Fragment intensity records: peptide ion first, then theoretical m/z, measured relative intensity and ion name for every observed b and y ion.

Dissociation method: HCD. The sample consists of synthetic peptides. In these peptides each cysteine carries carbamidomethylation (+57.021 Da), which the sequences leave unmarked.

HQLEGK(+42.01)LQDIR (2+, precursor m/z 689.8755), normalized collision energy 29
175.119 20 y1
266.125 74 b2
288.203 100 y2
379.209 12 b3
403.230 5 y3
508.251 14 b4
531.289 13 y4
621.346 3 y10^2
644.373 14 y5
735.378 8 b6
848.462 4 b7
871.500 32 y7
1000.542 44 y8
1091.548 29 b9
1113.626 84 y9
1241.685 19 y10

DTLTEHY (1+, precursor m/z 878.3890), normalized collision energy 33
217.082 11 b2
319.140 100 y2
330.166 6 b3
431.214 9 b4
448.183 14 y3
549.230 15 y4
560.256 3 b5
662.314 4 y5
697.315 12 b6
763.362 4 y6

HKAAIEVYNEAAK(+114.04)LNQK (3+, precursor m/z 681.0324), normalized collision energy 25
147.113 31 y1
266.161 33 b2
275.171 19 y2
375.219 38 b7^2
389.214 46 y3
408.235 18 b4
443.759 22 y7^2
456.751 31 b8^2
502.298 56 y4
513.772 28 b9^2
521.319 15 b5
565.302 25 y9^2
578.293 60 b10^2
613.812 47 b11^2
646.833 26 y10^2
649.330 27 b12^2
650.362 41 b6
744.436 66 y5
749.430 68 b7
770.399 41 b13^2
815.473 100 y6
826.941 33 b14^2
886.510 96 y7
888.468 29 y15^2
912.494 44 b8
952.515 21 y16^2
1015.553 42 y8
1026.537 14 b9
1129.596 50 y9
1155.579 10 b10
1292.659 21 y10

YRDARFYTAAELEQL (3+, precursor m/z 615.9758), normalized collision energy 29
132.102 11 y1
260.160 7 y2
320.172 1 b2
435.199 4 b3
572.780 5 b9^2
608.299 13 b10^2
662.337 1 b5
672.820 100 b11^2
706.364 2 y12^2
729.362 60 b12^2
793.884 82 b13^2
857.913 24 b14^2

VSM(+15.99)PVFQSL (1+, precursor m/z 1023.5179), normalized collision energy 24
334.143 7 b3
347.193 2 y3
431.196 6 b4
494.261 5 y4
530.264 39 b5
677.333 30 b6
690.382 100 y6
805.391 46 b7
837.417 14 y7
892.423 20 b8
924.450 2 y8

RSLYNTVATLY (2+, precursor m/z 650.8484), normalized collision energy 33
182.081 49 y1
295.165 51 y2
317.669 4 b5^2
357.224 6 b3
368.193 42 b6^2
396.213 6 y3
417.727 31 b7^2
453.246 12 b8^2
503.769 12 b9^2
520.288 11 b4
634.331 24 b5
735.378 100 b6
834.447 68 b7
905.484 83 b8
1006.532 99 b9
1119.616 18 b10

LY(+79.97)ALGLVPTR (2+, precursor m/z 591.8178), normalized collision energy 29
175.119 4 y1
276.167 1 y2
357.121 56 b2
373.219 71 y3
428.158 67 b3
472.288 33 y4
541.242 18 b4
585.372 15 y5
598.264 13 b5
642.393 100 y6
711.348 13 b6
755.477 36 y7
810.416 8 b7
826.515 77 y8
1069.544 23 y9

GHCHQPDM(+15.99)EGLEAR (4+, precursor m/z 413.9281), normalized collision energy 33
175.119 34 y1
178.063 8 b3^2
195.088 23 b2
244.645 2 y4^2
246.156 65 y2
246.592 3 b4^2
278.110 2 b7^3
310.622 18 b5^2
327.122 5 b8^3
355.118 9 b3
359.148 3 b6^2
370.136 2 b9^3
375.199 100 y3
416.661 75 b7^2
488.283 34 y4
490.179 57 b8^2
492.177 12 b4
545.304 16 y5
554.700 10 b9^2
583.211 9 b10^2
620.236 28 b5
674.347 3 y6
832.315 5 b7

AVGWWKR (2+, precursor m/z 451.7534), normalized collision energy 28
171.113 17 b2
175.119 13 y1
228.134 3 b3
303.214 4 y2
338.190 4 y4^2
366.701 46 y5^2
414.214 2 b4
416.235 19 y6^2
489.293 21 y3
675.373 10 y4
732.394 100 y5
831.462 3 y6

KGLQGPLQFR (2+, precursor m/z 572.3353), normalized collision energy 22
175.119 22 y1
299.208 14 b3
322.187 15 y2
411.745 8 b8^2
427.266 12 b4
479.777 12 y8^2
484.288 11 b5
508.288 12 y9^2
563.330 56 y4
660.383 19 y5
717.404 73 y6
822.483 16 b8
845.463 23 y7
958.547 11 y8
969.552 9 b9
1015.568 100 y9

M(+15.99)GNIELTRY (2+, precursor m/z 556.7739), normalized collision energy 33
182.081 35 y1
205.064 48 b2
319.107 31 b3
338.182 11 y2
432.191 10 b4
439.230 32 y3
552.314 60 y4
681.357 100 y5
794.441 66 y6
908.484 27 y7
965.505 31 y8